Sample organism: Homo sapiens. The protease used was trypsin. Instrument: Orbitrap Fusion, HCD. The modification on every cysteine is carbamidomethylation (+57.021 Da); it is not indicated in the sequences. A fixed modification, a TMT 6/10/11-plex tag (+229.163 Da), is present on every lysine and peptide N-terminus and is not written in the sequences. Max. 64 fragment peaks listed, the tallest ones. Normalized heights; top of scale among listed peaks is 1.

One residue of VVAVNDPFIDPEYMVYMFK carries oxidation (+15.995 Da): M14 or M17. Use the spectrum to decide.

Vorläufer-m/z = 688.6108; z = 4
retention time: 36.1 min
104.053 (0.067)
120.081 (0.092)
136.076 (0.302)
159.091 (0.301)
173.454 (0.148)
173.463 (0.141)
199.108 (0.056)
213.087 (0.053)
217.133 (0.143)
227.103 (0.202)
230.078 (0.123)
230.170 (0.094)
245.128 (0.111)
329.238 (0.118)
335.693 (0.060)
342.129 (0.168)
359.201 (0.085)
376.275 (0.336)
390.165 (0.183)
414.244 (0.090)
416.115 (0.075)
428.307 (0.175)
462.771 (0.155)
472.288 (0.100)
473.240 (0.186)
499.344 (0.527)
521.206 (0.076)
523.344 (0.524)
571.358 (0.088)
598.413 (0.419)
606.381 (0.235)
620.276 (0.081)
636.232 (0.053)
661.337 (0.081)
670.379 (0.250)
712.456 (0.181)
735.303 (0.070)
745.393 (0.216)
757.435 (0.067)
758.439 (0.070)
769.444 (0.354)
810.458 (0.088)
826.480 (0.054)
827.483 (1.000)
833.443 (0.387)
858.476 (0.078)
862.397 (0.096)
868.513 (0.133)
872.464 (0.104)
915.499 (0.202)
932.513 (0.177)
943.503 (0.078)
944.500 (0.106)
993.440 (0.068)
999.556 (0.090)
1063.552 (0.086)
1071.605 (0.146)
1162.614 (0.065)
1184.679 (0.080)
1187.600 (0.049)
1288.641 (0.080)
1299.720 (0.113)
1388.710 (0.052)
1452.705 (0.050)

Result: site M17, VVAVNDPFIDPEYMVYM(ox)FK. The ions y(3) at 670.379, y(4) at 833.443 and y(5) at 932.513 fit M17 and not M14.

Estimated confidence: secure
Labelled peaks: b(6) (827.483), b(3) (499.344), y(2) (523.344), b(4) (598.413), y(4) (833.443), y(4)-CH4SO (769.444), y(1) (376.275), immonium Y (136.076), y(3) (670.379), y(3)-CH4SO (606.381), int. PE (227.103), int. DPFI (473.240), int. PEY (390.165), b(5) (712.456), y(5) (932.513), b(2) (428.307), int. DPE (342.129), b(8) (1071.605), int. PF-CO (217.133), y(5)-CH4SO (868.513), int. ND (230.078), b(1) (329.238), b(10) (1299.720), int. PF (245.128), tag ion (230.170), immonium F (120.081), y(6)-CH4SO (999.556), b(6)-NH3 (810.458), y(6) (1063.552), int. PEYMV (620.276), b(9) (1184.679), int. PEYM (521.206), immonium M (104.053), y(7)-CH4SO (1162.614), y(3) 2+ (335.693), int. PE-CO (199.108), int. DP (213.087), y(9)-CH4SO (1388.710), y(9) (1452.705)